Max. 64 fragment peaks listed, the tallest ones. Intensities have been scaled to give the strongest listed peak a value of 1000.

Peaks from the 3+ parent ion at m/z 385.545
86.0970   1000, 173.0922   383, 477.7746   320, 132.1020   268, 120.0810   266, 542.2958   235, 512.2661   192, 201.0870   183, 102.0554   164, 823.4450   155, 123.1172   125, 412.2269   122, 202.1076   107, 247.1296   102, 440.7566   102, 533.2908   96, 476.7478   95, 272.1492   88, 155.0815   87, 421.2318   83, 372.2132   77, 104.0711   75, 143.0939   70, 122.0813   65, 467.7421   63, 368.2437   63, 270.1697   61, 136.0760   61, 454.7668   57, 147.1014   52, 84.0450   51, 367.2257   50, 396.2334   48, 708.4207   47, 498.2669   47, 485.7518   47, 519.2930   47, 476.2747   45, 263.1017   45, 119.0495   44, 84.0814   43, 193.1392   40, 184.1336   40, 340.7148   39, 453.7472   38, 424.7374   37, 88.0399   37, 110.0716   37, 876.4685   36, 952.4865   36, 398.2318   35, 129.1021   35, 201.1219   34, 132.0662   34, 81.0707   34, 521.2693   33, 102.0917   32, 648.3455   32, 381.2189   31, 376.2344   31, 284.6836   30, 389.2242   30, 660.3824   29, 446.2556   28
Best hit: AEYRKLFDL (99%)
Modifications: none | Molecular formula: C54H83N13O15 | Calculated mass: 1153.6132 Da | Matched intensity: 59% | Backbone bonds with an ion: 6 of 8 | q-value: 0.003 | Protein match: Cytoplasmic FMR1-interacting protein 1 (CYFIP1, Q7L576) | Observed mass: 1153.613 Da
Fragment assignments:
  84.0450 E-H2O immonium
  84.0814 K-NH3 immonium
  86.0970 L/I immonium
  88.0399 D immonium
  102.0554 E immonium
  120.0810 F immonium
  132.1020 y1+
  136.0760 Y immonium
  173.0922 a2+
  201.0870 b2+
  247.1296 y2+
  263.1017 int. FD
  372.2132 b6-H2O++
  381.2189 b6++
  477.7746 y7++
  512.2661 b8++
  533.2908 y8-H2O++
  542.2958 y8++
  648.3455 b5+

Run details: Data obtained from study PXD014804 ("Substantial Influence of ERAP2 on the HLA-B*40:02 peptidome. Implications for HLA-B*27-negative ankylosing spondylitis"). The sample is from Homo sapiens. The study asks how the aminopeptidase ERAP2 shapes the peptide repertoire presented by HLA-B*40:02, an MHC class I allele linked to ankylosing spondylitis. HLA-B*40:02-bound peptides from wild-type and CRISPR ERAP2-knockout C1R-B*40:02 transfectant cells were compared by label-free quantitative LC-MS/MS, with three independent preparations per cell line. Sample conditions: strain: HMy2.C1R transfected with HLA-B*40:02; material: B lymphoblastoid cells; extract: HLA class I-bound peptides (W6/32 immunoaffinity, acid elution). No protease was added before measurement. Fragmentation by HCD; spectra measured on Q Exactive.